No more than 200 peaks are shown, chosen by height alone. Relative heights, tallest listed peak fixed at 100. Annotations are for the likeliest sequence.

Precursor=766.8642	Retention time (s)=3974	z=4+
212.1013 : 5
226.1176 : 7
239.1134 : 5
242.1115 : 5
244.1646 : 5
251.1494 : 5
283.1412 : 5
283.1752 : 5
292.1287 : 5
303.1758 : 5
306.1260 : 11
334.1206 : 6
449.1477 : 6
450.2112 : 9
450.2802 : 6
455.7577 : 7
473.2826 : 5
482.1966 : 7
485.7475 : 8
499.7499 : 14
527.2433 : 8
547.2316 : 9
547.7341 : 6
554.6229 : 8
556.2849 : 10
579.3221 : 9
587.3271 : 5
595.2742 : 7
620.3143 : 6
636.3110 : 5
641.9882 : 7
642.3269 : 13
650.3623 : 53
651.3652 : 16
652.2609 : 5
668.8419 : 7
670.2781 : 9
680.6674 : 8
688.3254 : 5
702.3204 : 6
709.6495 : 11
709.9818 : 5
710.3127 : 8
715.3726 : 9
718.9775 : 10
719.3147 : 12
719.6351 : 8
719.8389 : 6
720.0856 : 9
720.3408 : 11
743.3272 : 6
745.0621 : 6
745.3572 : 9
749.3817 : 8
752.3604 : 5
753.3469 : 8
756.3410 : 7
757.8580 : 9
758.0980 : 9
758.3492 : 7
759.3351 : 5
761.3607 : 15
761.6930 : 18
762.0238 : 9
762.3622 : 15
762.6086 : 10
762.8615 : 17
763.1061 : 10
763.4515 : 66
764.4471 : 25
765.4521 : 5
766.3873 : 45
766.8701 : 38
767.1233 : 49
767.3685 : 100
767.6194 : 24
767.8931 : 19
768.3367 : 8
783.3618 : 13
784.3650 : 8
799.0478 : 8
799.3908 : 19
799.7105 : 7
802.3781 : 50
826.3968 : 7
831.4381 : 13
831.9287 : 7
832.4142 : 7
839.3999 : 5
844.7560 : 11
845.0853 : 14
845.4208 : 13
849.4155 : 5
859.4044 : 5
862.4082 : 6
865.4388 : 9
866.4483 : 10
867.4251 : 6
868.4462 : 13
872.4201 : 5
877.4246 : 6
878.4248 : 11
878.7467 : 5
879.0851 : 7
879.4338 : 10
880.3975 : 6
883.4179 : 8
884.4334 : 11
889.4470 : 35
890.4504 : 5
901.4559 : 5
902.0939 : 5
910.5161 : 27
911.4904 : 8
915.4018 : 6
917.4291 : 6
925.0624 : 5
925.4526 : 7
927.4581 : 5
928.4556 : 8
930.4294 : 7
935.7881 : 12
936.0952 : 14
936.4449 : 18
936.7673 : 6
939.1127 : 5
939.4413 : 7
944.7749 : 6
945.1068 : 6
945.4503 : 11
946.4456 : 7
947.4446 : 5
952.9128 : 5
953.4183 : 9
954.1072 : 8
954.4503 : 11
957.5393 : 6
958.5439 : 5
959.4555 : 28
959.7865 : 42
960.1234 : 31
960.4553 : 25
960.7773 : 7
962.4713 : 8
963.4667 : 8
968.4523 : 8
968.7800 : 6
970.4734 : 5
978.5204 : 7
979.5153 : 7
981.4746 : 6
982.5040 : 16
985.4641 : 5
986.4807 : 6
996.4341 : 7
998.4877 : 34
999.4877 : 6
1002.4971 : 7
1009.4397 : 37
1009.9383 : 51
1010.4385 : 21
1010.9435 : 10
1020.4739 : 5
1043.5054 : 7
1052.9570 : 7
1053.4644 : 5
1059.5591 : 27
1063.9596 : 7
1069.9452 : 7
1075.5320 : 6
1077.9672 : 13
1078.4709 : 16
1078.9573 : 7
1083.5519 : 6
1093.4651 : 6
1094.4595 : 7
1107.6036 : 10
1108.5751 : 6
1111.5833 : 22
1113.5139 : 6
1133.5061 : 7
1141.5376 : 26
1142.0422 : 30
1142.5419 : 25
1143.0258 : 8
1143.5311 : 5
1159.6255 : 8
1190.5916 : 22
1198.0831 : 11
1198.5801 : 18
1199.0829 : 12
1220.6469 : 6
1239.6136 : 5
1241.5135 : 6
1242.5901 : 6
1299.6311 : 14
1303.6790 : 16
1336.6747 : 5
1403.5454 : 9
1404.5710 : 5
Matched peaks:
450.2802 → y3 +FKR
579.3221 → y4 +E
650.3623 → y5 +A
763.4515 → y6 +I
910.5161 → y7 +F
455.7577 → y7²⁺
831.4381 → y13²⁺
554.6229 → y13³⁺
962.4713 → y15²⁺ +FD
641.9882 → y15³⁺
1141.5376 → y19²⁺
761.3607 → y19³⁺
1198.0831 → y20²⁺ +L
799.0478 → y20³⁺
844.7560 → y21³⁺ +H
878.4248 → y22³⁺ +T
935.7881 → y24³⁺ +GD
959.4555 → y25³⁺ +A
719.8389 → y25⁴⁺
670.2781 → b7
783.3618 → b8 +L
1403.5454 → b14
1009.4397 → b19²⁺
1077.9672 → b20²⁺ +H
718.9775 → b20³⁺
1075.5320 → y17-H2O²⁺
242.1115 → b3-H2O
652.2609 → b7-H2O
762.3622 → precursor-H2O⁴⁺
762.6086 → precursor-NH3⁴⁺
642.3269 → y15³⁺ iso1
651.3652 → y5 iso1
719.3147 → b20³⁺ iso1
720.0856 → y25⁴⁺ iso1
720.3408 → y25⁴⁺ iso2
761.6930 → y19³⁺ iso1
762.0238 → y19³⁺ iso2
762.8615 → precursor-NH3⁴⁺ iso1
763.1061 → precursor-NH3⁴⁺ iso2
784.3650 → b8 iso1
845.0853 → y21³⁺ iso1
845.4208 → y21³⁺ iso2
959.7865 → y25³⁺ iso1
960.1234 → y25³⁺ iso2
960.4553 → y25³⁺ iso3
1009.9383 → b19²⁺ iso1
1010.4385 → b19²⁺ iso2
1010.9435 → b19²⁺ iso3
1078.4709 → b20²⁺ iso1
1142.0422 → y19²⁺ iso1
1142.5419 → y19²⁺ iso2
1198.5801 → y20²⁺ iso1
1199.0829 → y20²⁺ iso2
First choice: STAGDTHLGGEDFDNRMVNHFIAEFKR
Match probability: 99%
Formula: C132H198N40O43S | Error: +0.6 ppm | Taxon: Mus musculus

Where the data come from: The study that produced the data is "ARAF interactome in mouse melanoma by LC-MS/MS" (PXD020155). Sampled organism(s): Mus musculus. Sample details: strain: NRAS-mutated mouse melanoma cells; material: cultured melanoma cells; medium: HAM F-12 with 10% fetal bovine serum; extract: anti-ARAF immunoprecipitation, on-bead tryptic digest. Digestion protease: trypsin. Instrument: Q Exactive HF-X; fragmentation: HCD.